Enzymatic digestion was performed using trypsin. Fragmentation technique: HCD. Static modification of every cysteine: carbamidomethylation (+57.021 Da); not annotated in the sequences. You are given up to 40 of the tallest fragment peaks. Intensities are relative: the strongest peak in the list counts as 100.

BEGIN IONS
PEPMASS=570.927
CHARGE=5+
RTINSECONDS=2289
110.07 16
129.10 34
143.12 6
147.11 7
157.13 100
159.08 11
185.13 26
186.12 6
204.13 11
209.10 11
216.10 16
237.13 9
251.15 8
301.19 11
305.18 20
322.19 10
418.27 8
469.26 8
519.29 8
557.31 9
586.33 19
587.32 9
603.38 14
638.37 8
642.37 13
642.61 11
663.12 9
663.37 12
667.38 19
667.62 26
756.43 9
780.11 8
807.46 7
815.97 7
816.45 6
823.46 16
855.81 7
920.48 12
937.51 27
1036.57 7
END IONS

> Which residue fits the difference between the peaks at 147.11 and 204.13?
Between the peaks lies a gap of 57.02, matching glycine (G), for which the residue mass is 57.02.

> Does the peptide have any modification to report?
No, none.

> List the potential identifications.
ALTGGIAHLFKQNKVVHVNGYGKITGK, probability 0.99

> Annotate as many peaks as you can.
ion	m/z
imm. H	110.07
y1-H2O	129.10
y1	147.11
a2	157.13
int TG	159.08
b2	185.13
y2-H2O	186.12
y2	204.13
int AH	209.10
int TGG	216.10
int VH	237.13
int HL	251.15
y3	305.18
int IAH	322.19
y4	418.27
y9++	469.26
y11++	587.32
y6	603.38
b13-H2O++	667.38
y20+++	756.43
y21+++	780.11
y15++	807.46
y8	823.46
y24+++	855.81
y9-NH3	920.48
y9	937.51
y10	1036.57

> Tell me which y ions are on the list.
y1, y2, y3, y4, y6, y8, y9, y10, y11, y15, y20, y21 and y24.

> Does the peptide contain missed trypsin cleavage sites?
3 missed, following K11, K14 and K23.

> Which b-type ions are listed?
b2.

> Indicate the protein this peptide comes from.
Dihydrolipoyl dehydrogenase, mitochondrial (DLD, P09622), residues 133 to 159.